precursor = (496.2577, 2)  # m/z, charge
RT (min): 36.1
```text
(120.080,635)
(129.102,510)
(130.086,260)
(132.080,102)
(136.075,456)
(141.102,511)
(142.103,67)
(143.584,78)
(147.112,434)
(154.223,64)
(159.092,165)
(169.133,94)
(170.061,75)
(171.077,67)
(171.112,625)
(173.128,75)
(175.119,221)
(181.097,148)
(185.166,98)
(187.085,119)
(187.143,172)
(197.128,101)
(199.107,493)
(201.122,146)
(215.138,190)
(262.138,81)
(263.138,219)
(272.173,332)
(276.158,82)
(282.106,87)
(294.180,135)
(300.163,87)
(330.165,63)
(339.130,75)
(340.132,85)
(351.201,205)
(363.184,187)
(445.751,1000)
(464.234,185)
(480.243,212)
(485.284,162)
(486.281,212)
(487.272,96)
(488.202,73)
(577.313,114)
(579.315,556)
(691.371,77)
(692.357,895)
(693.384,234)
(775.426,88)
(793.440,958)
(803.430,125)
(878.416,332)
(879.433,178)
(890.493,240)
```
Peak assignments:
147.112	y1 +K
276.158	y2 +E
363.184	y3 +S
464.234	y4 +T
577.313	y5 +I
692.357	y6 +D
878.416	y7 +W
300.163	b2 +LW
129.102	y1-H2O
130.086	y1-NH3
272.173	a2
330.165	int DIT
159.092	Imm-W
Interpretation: LWDITSEK, probability 99%
Elemental formula: C45H70N10O15 | Calculated mass: 990.5022 Da | Error: -1.4 ppm | Matched intensity: 27% | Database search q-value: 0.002 | Neutral mass: 990.501 Da | Order not fixed by the main ion series: none

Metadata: Origin (species): Caenorhabditis elegans. Experimental condition: material: embryos; treatment: heat stress (26 °C); extract: GFP-Trap immunoprecipitation. Peptides were generated by digestion with trypsin. The measurements used Orbitrap Exploris 480 as the mass spectrometer and HCD for fragmentation.